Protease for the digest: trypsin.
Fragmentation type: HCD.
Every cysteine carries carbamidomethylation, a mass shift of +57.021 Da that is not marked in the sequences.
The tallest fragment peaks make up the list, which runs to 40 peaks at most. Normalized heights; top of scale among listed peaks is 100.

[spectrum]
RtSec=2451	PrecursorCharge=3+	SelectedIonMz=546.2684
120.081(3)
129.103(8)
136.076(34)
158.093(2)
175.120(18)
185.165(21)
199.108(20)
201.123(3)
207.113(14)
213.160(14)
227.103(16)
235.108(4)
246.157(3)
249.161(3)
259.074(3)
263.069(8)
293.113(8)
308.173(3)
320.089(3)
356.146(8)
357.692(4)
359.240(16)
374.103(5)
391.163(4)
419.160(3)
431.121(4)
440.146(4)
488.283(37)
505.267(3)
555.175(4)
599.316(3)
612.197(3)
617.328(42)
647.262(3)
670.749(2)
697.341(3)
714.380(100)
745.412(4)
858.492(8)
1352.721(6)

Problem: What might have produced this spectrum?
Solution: VLYEM(+15.99)DGVPEELAR
Estimated confidence: very strong, 99%

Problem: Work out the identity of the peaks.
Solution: 136.076: imm Y, 158.093: y1-17, 175.120: y1, 185.165: a2, 199.108: int. PE-28, 213.160: b2, 227.103: int. PE, 246.157: y2, 263.069: int. M(+15.99)D, 293.113: int. YE, 320.089: int. M(+15.99)DG, 356.146: int. PEE, 357.692: y6^2+, 359.240: y3, 419.160: int. M(+15.99)DGV, 488.283: y4, 505.267: b4, 555.175: int. YEM(+15.99)D, 599.316: y5-18, 617.328: y5, 714.380: y6

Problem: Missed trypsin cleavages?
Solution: The peptide contains none.